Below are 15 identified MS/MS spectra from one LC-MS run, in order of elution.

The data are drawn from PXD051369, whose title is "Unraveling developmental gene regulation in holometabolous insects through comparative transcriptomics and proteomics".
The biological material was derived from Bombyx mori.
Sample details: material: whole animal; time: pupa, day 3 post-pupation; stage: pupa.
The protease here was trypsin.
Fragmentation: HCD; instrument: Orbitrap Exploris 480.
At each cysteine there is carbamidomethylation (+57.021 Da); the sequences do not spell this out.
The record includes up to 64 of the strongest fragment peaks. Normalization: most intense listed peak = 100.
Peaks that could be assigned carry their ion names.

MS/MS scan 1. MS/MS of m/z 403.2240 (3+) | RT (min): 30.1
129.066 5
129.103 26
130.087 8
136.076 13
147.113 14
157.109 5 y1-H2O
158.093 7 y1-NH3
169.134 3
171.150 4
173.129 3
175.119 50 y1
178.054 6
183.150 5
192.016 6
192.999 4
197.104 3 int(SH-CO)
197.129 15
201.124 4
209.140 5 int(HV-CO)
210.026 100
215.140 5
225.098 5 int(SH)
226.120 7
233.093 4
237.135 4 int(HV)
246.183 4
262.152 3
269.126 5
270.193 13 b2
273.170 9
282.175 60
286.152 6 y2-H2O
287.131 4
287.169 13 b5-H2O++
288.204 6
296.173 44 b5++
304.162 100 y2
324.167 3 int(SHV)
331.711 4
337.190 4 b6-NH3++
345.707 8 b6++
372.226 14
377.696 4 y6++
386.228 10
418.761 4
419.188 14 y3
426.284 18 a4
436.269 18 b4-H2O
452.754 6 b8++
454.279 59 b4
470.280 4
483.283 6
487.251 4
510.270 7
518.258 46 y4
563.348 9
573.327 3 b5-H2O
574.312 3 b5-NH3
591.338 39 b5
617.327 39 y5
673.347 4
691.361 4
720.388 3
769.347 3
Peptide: RLPSHVVDER [0.99]
PTMs: none | Mass error: +2.7 ppm | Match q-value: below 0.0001 | Order taken from the database: R1-L2, P3-S4

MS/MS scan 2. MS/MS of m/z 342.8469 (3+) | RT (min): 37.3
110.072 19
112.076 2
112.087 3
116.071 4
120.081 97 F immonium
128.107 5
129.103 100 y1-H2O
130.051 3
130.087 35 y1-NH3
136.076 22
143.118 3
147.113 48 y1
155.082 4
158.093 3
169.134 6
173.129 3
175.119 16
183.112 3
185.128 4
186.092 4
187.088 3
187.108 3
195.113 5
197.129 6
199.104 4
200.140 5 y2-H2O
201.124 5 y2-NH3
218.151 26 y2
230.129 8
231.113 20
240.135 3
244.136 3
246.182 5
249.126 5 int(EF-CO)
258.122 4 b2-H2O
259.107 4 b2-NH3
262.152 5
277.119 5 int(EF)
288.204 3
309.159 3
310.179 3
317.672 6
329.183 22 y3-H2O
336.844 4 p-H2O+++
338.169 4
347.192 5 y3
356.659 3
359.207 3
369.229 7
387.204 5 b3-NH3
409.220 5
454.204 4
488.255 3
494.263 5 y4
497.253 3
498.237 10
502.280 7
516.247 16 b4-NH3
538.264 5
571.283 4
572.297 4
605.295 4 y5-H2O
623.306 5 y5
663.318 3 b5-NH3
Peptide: QFKEFEAK [0.99]
PTMs: none | Mass error: +0.7 ppm | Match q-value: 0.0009 | Order taken from the database: Q1-K3

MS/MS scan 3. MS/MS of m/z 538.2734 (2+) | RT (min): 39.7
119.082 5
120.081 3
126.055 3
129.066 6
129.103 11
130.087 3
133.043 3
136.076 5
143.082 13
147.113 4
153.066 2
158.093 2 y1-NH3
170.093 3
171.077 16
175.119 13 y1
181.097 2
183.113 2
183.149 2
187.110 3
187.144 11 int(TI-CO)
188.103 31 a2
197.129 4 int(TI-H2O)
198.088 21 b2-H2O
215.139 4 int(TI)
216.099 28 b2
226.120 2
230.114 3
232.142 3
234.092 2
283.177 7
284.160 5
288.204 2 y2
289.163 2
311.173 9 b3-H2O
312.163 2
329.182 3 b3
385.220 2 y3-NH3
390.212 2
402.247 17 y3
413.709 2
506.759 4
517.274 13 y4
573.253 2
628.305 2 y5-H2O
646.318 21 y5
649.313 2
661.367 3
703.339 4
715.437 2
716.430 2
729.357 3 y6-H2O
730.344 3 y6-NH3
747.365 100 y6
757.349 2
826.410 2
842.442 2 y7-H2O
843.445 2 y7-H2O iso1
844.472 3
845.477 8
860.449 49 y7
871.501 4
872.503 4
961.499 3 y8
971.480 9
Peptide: NTITEDNLR [0.99]
PTMs: none | Mass error: +1.6 ppm | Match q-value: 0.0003 | Order taken from the database: none

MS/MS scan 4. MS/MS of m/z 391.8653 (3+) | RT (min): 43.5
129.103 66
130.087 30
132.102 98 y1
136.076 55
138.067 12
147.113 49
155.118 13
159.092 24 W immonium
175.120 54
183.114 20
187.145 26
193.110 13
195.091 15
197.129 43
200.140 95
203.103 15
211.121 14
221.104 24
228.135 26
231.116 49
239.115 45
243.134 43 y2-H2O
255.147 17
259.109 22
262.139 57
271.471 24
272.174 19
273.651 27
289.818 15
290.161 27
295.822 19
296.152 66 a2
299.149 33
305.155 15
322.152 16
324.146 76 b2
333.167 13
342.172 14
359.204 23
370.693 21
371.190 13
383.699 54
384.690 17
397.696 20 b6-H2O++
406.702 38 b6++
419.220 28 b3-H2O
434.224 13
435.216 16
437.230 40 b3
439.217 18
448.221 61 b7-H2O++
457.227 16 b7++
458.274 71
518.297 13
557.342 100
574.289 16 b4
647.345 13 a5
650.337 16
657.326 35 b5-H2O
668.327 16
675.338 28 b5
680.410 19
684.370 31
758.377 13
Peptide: HWLHTHTEL [0.99]
PTMs: none | Mass error: +1.2 ppm | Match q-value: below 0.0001 | Order taken from the database: H1-W2

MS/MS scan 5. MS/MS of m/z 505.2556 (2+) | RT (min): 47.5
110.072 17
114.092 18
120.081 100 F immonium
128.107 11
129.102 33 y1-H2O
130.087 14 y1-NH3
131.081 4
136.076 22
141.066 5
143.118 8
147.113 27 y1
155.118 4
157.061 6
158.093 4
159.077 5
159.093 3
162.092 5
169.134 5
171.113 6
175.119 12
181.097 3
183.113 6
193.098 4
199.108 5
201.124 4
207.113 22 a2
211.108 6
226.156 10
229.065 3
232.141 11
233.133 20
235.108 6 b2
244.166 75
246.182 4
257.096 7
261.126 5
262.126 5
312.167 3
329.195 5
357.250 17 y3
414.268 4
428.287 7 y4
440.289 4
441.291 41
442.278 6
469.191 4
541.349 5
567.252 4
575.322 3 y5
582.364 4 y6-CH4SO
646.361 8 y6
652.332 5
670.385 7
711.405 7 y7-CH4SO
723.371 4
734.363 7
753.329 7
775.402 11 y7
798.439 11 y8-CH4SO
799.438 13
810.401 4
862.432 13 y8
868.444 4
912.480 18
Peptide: FSEAM(ox)APLK [0.95]
PTMs: oxidation on M5 | Mass error: +1.6 ppm | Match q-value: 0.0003 | Order taken from the database: P7-L8

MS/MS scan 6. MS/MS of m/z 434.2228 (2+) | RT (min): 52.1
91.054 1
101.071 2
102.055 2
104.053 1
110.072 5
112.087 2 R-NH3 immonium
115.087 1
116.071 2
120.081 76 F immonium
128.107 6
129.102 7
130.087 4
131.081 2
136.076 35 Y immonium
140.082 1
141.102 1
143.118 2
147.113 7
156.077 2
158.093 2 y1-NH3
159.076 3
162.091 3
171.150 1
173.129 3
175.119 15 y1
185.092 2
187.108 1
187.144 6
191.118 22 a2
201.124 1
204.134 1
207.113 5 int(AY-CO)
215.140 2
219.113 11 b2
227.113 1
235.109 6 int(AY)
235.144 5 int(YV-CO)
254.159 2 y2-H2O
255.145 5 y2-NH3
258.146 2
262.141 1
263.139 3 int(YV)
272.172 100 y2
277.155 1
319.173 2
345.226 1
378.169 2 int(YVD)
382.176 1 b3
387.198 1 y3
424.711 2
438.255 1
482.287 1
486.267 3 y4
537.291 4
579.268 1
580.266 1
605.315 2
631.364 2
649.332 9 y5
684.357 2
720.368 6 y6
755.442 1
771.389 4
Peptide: FAYVDPR [0.99]
PTMs: none | Mass error: +2.8 ppm | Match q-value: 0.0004 | Order taken from the database: none

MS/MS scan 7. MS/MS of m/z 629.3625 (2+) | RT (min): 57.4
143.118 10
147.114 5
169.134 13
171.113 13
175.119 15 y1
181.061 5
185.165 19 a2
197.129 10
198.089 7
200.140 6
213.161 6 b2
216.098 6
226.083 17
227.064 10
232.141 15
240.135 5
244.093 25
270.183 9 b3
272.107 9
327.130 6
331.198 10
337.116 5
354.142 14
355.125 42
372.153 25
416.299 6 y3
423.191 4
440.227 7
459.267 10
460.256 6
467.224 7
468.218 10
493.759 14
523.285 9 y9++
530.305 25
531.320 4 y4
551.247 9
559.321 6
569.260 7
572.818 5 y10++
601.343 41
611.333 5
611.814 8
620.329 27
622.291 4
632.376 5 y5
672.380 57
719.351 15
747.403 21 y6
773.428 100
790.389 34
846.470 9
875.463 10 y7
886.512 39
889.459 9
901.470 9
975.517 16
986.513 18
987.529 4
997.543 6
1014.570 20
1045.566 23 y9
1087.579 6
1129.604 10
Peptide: LVGLQDTDKLR [0.90]
PTMs: none | Mass error: +1.3 ppm | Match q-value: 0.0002 | Order taken from the database: K9-L10
Another precursor seems to contribute: QDQLTAAANLGR (2+, m/z 629.33): 232.141 is y2, 244.093 is b2, 372.153 is b3, 459.267 is y4, 530.305 is y5, 601.343 is y6, 672.380 is y7, 773.428 is y8, 886.512 is y9, 1014.570 is y10, 1129.604 is y11

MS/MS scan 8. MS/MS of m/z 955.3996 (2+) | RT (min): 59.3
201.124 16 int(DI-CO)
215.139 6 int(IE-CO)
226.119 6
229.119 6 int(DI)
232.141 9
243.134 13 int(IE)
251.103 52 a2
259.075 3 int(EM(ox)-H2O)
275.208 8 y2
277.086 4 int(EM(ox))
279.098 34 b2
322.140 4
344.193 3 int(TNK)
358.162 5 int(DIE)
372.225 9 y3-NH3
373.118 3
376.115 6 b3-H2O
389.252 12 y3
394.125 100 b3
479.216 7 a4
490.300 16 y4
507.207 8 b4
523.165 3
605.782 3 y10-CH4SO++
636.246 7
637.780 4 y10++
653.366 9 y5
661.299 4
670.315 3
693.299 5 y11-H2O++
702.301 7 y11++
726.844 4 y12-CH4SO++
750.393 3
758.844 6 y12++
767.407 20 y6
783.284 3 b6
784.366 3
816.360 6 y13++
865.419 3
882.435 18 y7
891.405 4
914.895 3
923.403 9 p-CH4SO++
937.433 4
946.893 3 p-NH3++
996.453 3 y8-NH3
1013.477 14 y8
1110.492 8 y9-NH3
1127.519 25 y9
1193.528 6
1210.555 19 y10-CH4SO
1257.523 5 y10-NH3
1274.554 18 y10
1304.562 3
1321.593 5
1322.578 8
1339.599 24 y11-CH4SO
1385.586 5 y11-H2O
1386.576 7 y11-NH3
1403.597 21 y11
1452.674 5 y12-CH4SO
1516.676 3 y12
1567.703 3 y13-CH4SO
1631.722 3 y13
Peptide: DYDIEM(ox)NMDNYTNKK [0.99]
PTMs: oxidation on M6 | Mass error: -1.2 ppm | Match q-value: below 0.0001 | Order taken from the database: D1-Y2

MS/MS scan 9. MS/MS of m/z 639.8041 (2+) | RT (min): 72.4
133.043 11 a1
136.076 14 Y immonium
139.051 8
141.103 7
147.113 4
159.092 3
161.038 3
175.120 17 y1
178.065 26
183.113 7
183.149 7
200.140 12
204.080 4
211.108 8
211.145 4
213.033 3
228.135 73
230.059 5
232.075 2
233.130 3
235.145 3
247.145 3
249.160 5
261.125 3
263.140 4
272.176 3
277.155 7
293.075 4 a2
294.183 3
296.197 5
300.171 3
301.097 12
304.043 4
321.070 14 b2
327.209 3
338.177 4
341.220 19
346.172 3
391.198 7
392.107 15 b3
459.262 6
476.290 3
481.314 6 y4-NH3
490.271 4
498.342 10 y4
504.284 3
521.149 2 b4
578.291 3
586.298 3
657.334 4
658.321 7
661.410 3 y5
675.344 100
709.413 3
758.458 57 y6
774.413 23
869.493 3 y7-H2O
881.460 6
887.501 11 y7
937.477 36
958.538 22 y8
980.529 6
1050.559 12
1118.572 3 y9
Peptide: CCAEPYPLLR [0.99]
PTMs: only the fixed ones | Mass error: +3.1 ppm | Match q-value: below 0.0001 | Order taken from the database: P7-L9
Another precursor seems to contribute: LNIYVPSAASSR (2+, m/z 639.35): 228.135 is b2, 341.220 is b3, 504.284 is b4, 578.291 is y6, 675.344 is y7, 774.413 is y8, 937.477 is y9, 1050.559 is y10

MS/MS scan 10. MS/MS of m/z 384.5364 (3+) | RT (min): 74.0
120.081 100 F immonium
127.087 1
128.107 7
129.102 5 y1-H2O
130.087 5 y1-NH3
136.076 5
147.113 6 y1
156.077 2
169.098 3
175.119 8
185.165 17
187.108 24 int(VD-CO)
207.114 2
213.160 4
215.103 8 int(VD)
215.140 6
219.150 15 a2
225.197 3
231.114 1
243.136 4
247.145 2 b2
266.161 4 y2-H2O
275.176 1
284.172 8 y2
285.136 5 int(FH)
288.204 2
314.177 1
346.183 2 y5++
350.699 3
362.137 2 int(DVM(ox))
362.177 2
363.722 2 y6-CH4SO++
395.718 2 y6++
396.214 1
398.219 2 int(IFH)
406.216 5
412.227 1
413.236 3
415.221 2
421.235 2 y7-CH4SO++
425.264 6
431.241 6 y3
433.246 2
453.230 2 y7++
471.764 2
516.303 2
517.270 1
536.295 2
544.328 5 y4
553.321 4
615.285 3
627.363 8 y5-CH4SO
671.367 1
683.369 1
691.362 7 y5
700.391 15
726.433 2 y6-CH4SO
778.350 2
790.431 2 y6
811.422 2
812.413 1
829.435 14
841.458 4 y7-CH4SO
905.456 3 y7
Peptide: FVDVM(ox)IFHK [0.99]
PTMs: oxidation on M5 | Mass error: +2.5 ppm | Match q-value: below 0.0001 | Order taken from the database: F1-V2

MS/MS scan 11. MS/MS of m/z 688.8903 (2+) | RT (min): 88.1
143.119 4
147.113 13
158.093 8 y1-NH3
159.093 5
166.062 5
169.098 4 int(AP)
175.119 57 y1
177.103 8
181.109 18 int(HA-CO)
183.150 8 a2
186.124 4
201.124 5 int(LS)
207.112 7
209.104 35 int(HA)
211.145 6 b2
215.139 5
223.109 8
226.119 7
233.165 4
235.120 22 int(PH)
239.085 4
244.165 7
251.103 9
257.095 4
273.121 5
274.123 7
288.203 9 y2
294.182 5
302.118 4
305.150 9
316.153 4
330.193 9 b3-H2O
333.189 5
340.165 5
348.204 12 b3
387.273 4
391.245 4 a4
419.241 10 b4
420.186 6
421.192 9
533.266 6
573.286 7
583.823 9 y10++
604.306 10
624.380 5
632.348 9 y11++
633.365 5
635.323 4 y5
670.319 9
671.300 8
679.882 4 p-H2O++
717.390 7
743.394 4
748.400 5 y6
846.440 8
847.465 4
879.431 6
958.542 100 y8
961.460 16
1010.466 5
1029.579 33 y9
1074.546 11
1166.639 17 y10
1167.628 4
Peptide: LPHAPLLSMELR [0.99]
PTMs: none | Mass error: +1.1 ppm | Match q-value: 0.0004 | Order taken from the database: P5-L6, S8-E10

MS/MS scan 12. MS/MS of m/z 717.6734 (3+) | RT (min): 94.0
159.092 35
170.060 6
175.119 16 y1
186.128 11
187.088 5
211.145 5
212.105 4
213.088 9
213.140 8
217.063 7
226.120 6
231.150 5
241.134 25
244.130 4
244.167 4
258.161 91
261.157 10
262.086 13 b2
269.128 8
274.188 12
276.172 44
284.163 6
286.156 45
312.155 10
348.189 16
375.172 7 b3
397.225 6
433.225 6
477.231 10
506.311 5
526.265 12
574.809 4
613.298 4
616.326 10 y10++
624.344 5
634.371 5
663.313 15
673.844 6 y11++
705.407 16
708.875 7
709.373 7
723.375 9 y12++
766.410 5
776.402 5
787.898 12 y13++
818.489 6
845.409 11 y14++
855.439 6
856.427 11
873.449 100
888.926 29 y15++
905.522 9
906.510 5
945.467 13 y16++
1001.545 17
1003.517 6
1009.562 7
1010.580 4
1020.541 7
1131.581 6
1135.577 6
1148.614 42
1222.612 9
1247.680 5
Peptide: M(ox)NLSDEVDLEEFVARPDR [0.90]
PTMs: oxidation on M1 | Mass error: +1.6 ppm | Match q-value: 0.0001 | Order taken from the database: M1-N2, L9-D17

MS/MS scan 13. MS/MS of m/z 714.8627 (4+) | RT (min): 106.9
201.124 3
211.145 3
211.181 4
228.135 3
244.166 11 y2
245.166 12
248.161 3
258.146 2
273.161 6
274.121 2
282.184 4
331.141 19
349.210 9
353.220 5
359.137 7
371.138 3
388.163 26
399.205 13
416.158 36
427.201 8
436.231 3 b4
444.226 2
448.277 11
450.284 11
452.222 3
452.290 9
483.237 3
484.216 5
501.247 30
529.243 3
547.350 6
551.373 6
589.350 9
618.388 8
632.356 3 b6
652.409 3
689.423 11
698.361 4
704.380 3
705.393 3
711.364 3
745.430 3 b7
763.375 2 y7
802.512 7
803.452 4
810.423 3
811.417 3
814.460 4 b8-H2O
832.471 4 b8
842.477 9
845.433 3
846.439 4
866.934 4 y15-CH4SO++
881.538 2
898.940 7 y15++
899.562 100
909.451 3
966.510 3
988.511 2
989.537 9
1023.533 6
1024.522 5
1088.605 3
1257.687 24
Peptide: VAQHPVLSIDPDFREFLESGM(ox)DLPK [0.90]
PTMs: oxidation on M21 | Mass error: +1.9 ppm | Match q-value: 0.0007 | Order taken from the database: V1-H4, P5-V6, I9-D10, P11-E18, S19-L23, P24-K25

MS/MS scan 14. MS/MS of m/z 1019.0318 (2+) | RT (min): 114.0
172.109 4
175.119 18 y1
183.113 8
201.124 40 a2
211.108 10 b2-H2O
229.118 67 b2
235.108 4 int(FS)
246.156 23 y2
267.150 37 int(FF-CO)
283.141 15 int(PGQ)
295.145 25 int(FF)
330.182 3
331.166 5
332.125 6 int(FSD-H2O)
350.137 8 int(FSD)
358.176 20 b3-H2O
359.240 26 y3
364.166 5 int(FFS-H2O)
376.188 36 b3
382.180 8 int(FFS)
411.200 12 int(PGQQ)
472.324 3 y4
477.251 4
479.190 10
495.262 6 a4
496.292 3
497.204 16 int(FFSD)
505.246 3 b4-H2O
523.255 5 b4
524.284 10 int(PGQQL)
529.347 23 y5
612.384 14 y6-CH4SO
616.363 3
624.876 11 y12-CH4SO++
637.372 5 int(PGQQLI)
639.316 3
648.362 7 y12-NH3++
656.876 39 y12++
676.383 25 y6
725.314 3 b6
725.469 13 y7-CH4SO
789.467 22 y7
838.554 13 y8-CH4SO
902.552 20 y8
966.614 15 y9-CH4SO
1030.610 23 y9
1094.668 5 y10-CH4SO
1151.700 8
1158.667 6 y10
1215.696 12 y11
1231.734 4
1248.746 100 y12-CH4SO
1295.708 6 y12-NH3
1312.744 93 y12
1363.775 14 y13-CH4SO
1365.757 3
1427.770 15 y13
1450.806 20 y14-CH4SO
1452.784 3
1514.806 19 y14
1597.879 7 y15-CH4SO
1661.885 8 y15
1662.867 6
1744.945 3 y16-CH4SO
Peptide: EVFFSDPGQQLIM(ox)GIIAR [0.99]
PTMs: oxidation on M13 | Mass error: +4.4 ppm | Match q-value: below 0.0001 | Order taken from the database: E1-V2

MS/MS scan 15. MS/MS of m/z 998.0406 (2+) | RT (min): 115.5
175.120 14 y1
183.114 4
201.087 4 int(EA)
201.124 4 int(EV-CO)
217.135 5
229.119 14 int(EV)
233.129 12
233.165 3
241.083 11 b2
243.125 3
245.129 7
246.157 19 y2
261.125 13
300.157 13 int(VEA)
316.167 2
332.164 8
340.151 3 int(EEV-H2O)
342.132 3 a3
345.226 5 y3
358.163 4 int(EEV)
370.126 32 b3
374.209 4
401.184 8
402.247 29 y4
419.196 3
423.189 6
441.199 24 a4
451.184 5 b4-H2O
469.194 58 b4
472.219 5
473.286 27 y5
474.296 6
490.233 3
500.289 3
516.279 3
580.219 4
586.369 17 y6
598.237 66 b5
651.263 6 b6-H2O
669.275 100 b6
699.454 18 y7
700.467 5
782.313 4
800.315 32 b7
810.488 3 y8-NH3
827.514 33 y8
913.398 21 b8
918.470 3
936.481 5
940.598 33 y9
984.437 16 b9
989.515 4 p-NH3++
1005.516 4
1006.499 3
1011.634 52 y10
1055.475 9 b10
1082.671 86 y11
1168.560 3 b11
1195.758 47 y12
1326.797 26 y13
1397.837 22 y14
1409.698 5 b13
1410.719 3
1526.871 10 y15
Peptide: (pyro)-QEEVEAMIAALQLLAGVAR [0.90]
PTMs: cyclisation to pyroglutamate on the N-terminus | Mass error: +8.0 ppm | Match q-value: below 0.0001 | Order taken from the database: Q1-E2